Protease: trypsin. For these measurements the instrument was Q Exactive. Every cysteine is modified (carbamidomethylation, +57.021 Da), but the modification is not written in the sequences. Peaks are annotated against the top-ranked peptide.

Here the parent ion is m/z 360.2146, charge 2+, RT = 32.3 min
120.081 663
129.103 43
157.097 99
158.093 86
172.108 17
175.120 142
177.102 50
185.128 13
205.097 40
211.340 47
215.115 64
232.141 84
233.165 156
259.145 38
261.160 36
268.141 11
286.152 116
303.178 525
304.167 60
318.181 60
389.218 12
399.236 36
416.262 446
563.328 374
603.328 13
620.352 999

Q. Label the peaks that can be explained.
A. {"175.120": "y1+", "232.141": "y2+", "303.178": "y3+", "620.352": "y6+", "158.093": "y1-NH3+", "215.115": "y2-NH3+", "286.152": "y3-NH3+", "603.328": "y6-NH3+", "399.236": "b4-H2O+", "318.181": "int. VFA", "389.218": "int. VFAA", "120.081": "Imm-F"}

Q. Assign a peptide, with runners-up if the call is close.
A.
  VVFAAGR - 95%

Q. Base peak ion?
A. m/z 620.352 is due to y6+, that is, the last 6 residues (VFAAGR), charge 1+.

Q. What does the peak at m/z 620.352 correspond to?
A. The peak at m/z 620.352 is assigned to y6+, which represents the last 6 residues (VFAAGR), charge 1+.